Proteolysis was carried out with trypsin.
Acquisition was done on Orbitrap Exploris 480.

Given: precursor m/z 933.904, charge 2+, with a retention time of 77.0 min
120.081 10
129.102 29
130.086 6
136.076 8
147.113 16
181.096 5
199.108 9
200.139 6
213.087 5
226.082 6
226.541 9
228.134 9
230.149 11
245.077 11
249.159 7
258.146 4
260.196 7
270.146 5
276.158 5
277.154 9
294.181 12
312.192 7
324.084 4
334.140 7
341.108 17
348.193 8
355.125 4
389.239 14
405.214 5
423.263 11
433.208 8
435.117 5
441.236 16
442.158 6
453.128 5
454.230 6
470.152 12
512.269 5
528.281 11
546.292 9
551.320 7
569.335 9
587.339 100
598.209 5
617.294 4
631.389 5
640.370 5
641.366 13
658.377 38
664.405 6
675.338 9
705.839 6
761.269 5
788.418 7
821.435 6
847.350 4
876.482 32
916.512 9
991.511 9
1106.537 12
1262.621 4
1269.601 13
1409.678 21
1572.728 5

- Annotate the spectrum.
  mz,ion
129.102,y1-18
130.086,y1-17
136.076,imm Y
147.113,y1
226.082,b2
260.196,y2
324.084,b3-17
341.108,b3
405.214,int LQY
423.263,y3
442.158,a4
453.128,b4-17
454.230,int PDLQ
470.152,b4
551.320,y4
598.209,b5
617.294,int PDLQY
664.405,y5
761.269,b6
876.482,y7
991.511,y8
1106.537,y9
1269.601,y10

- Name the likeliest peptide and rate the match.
  (pyro)-QNDEQYDDPDLQYLK, 0.99